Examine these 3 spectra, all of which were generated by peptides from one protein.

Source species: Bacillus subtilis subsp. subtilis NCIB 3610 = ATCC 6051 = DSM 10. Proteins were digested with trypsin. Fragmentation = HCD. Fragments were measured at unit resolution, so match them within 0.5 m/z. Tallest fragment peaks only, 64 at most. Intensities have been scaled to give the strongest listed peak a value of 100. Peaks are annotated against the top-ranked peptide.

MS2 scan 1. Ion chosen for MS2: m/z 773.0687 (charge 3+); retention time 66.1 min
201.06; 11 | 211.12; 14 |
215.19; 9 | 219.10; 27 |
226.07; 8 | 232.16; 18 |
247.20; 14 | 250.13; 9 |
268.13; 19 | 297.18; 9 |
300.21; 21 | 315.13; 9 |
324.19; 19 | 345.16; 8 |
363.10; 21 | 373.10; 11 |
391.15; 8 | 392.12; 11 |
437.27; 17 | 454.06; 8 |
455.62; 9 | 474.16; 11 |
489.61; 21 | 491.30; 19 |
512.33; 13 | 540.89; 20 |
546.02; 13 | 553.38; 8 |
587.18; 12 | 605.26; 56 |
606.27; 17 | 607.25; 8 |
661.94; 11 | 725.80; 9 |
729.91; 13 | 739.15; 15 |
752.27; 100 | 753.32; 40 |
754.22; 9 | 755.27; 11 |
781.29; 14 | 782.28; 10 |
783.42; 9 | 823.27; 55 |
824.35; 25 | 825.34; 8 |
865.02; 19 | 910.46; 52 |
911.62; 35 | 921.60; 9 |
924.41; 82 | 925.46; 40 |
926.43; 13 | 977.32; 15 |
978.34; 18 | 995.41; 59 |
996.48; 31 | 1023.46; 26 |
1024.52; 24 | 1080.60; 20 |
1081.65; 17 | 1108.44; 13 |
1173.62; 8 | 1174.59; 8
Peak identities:
  752.27 y6
  924.41 y8
  995.41 y9
  605.26 y5
  823.27 y7
  910.46 b8
  753.32 y6 13C
  925.46 y8 13C
  911.62 b8 13C
  996.48 y9 13C
  1023.46 b9
  824.35 y7 13C
  363.10 y3
  1080.60 b10
  540.89 b10++
  491.30 y4
  324.19 b3
  232.16 y2
  978.34 b18++ or y9-NH3
  606.27 y5 13C
  437.27 b4
  211.12 b2
  781.29 b7
  1108.44 y10
  661.94 b12++
  474.16 y4-NH3
  345.16 y3-H2O
  391.15 b7++
Suggested sequence: IPILTQDEIGELATAFNQMGR
Estimated probability: 0.99

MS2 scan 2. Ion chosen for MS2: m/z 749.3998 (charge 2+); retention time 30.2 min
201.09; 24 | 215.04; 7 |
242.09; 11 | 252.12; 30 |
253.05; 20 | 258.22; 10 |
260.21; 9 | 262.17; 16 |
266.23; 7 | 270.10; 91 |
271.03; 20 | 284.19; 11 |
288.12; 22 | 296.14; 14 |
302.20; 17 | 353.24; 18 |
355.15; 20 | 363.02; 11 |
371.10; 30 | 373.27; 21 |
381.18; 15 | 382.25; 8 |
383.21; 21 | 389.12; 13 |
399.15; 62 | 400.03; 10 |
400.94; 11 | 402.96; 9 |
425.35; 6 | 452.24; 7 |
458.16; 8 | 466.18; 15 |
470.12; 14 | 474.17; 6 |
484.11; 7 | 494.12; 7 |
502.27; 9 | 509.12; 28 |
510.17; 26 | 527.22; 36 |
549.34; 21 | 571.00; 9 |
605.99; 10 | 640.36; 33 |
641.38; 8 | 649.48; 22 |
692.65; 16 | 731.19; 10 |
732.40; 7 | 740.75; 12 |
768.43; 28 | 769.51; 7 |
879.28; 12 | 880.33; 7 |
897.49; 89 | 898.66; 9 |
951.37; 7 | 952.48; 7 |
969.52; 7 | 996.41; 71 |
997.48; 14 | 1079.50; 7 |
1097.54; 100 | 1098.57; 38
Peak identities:
  1097.54 y9
  270.10 b3-H2O
  897.49 y7
  996.41 y8
  399.15 y3
  1098.57 y9 13C
  527.22 y4
  640.36 y5
  768.43 y6
  201.09 b2
  649.48 y11++
  288.12 b3
  383.21 b4-H2O
  373.27 a4
  549.34 y9++
  262.17 y2
  381.18 y3-H2O
  997.48 y8 13C
  605.99 y10++
  400.03 y3 13C
  898.66 y7 13C
  502.27 b5
  260.21 a3
  641.38 y5 13C
  769.51 y6 13C
  484.11 b5-H2O
  1079.50 y9-H2O
  474.17 a5
Suggested sequence: LSSITVEQIQHDK
Estimated probability: 0.99

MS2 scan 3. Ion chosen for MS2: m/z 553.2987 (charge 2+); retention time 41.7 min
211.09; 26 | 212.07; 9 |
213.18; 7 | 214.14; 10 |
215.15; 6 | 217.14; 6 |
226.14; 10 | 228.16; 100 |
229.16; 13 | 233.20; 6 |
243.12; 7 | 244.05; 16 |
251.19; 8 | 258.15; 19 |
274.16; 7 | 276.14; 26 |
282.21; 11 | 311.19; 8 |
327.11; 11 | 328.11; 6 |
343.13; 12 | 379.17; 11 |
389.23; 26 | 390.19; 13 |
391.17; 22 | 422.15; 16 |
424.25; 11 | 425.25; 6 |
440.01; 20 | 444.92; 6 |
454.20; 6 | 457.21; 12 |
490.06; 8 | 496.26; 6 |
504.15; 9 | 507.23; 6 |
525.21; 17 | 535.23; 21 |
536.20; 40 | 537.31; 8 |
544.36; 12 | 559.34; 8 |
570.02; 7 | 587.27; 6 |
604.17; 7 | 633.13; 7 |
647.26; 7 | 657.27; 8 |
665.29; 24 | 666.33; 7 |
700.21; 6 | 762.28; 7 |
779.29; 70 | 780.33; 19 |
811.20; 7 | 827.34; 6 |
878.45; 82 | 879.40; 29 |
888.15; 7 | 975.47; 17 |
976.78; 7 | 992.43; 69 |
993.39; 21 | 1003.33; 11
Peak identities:
  228.16 b2
  878.45 y7
  779.29 y6
  992.43 y8
  536.20 y4
  879.40 y7 13C
  276.14 y2
  211.09 b2-NH3
  389.23 y3
  665.29 y5
  993.39 y8 13C
  258.15 y2-H2O
  780.33 y6 13C
  975.47 y8-NH3
  544.36 precursor-H2O++
  327.11 b3
  424.25 b4-NH3
  537.31 y4 13C
  762.28 y6-NH3
  647.26 y5-H2O
  666.33 y5 13C
  700.21 b6-NH3
Suggested sequence: INVNEFLEK
Estimated probability: 0.99

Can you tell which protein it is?
Sensor histidine kinase ResE (resE, P35164).

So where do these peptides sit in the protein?
LSSITVEQIQHDK (99-111), IPILTQDEIGELATAFNQMGR (219-239), INVNEFLEK (440-448).

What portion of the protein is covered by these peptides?
covered=43; length=589 residues; coverage=7%